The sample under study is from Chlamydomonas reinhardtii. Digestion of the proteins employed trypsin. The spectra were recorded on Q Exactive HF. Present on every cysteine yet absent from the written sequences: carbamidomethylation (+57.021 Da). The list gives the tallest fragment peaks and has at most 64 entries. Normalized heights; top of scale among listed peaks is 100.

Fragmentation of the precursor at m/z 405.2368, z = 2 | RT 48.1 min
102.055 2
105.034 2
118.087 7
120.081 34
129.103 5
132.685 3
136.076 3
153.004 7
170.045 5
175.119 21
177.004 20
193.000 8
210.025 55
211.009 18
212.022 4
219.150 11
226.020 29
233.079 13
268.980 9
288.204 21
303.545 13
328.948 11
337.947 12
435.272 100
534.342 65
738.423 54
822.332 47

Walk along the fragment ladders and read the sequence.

Precursor m/z 405.2368, charge 2+, neutral mass 808.459 Da.

Here is the y series, read from the C-terminus and starting from water plus a proton (19.018):
y1 175.119: +156.101 = R
y2 288.204: +113.085 = L/I
y3 435.272: +147.068 = F
y4 534.342: +99.070 = V
y6 738.423: +204.081 = a gap consistent with F + G
From the end of the y ladder to the whole peptide (MH+): 71.04 = A

The steps fix A<gap 204.081>VFLR, where a mass stands for residues that they leave open. Leu and Ile weigh the same, so both are written L.

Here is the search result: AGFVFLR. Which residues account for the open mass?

The gap of 204.081 is GF, calculated 204.090.
Its calculated mass is 808.460 Da, and the precursor gives 808.459.

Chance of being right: 99%
Identified fragments: 175.119 y1, 288.204 y2, 435.272 y3, 534.342 y4, 738.423 y6, 120.081 immonium F